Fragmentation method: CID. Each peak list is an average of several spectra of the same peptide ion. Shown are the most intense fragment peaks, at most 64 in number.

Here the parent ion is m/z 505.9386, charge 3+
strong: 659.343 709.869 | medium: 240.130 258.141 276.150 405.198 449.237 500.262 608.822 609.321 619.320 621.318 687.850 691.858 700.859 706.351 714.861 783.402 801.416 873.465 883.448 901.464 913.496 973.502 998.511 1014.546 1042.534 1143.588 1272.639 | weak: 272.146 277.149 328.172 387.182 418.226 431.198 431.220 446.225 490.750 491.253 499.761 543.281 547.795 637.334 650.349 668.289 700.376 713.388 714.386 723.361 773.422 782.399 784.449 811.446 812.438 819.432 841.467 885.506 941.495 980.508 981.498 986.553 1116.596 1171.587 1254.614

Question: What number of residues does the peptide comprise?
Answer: Length: 14 residues.

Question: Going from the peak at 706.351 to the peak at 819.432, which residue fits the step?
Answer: The gap is 113.081, which matches leucine or isoleucine (L/I), residue mass 113.084.

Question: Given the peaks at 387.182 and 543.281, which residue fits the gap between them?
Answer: Observed 156.099, residue mass 156.101, matched to arginine (R).

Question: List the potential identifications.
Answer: {"PTTSRPGISTIEEK": "almost certain"}

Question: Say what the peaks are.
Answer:
276.150 y2
405.198 y3
619.320 y5
706.351 y6
819.432 y7
973.502 y9
608.822 y11 2+
659.343 y12 2+
709.869 y13 2+
387.182 b4
543.281 b5
272.146 b5 2+
449.237 b9 2+
998.511 b10
499.761 b10 2+
258.141 y2-H2O
801.416 y7-H2O
700.859 y13-H2O 2+
980.508 b10-H2O
490.750 b10-H2O 2+
491.253 b10-NH3 2+
500.262 precursor-NH3 3+
446.225 int(TTSR)
277.149 y2 isotope
609.321 y11 2+ isotope
981.498 b10-H2O isotope

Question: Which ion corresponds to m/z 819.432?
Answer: That peak, m/z 819.432, is y7: the last 7 residues (ISTIEEK), charge 1+.

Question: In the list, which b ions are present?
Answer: b4, b5, b9 and b10.

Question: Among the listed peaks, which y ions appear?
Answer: y2, y3, y5, y6, y7, y9, y11, y12 and y13.

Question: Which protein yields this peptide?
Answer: ATP synthase subunit beta, chloroplastic (atpB, P00827), residues 5 to 18.